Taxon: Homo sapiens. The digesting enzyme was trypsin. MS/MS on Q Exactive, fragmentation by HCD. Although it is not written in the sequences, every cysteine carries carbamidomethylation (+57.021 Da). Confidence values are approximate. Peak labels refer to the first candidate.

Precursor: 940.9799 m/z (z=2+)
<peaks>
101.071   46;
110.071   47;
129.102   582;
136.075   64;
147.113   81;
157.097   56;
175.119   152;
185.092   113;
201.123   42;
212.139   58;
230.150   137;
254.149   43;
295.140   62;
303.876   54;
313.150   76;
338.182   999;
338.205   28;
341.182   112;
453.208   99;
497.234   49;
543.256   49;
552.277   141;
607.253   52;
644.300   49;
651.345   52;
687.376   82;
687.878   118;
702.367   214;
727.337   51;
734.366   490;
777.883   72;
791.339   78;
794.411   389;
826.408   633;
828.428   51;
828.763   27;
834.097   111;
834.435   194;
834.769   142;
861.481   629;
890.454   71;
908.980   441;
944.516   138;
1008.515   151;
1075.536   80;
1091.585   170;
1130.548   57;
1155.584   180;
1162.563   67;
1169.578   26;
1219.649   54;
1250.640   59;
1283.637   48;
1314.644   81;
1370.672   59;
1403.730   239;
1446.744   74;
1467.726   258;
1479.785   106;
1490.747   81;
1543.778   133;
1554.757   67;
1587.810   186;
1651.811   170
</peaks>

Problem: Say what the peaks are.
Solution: 175.119: y1 +R, 338.182: y2 +Y, 453.208: y3 +D, 552.277: y4 +V, 651.345: y5 +V, 861.481: y7 +PL, 1008.515: y8 +M[Oxidation], 1155.584: y9 +F, 1283.637: y10 +Q, 1370.672: y11 +S, 1467.726: y12 +P, 734.366: y12++, 1554.757: y13 +S, 777.883: y13++, 1651.811: y14 +P, 826.408: y14++, 890.454: y15++ +K, 230.150: b2 +TK, 1543.778: b14, 944.516: y8-CH4SO, 1091.585: y9-CH4SO, 1219.649: y10-CH4SO, 1403.730: y12-CH4SO, 702.367: y12-CH4SO++, 1587.810: y14-CH4SO, 794.411: y14-CH4SO++, 212.139: b2-H2O, 1479.785: b14-CH4SO, 908.980: parent-CH4SO++, 157.097: internal-PS-CO, 185.092: internal-PS, 295.140: internal-PSQ-H2O, 313.150: internal-PSQ, 497.234: internal-PSPSQ, 607.253: internal-PSQFM[Oxidation], 644.300: internal-PSPSQF, 101.071: imm Q, 136.075: imm Y

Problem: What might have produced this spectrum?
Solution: TKPSPSQFM[Oxidation]PLVVDYR
Confidence: 0.99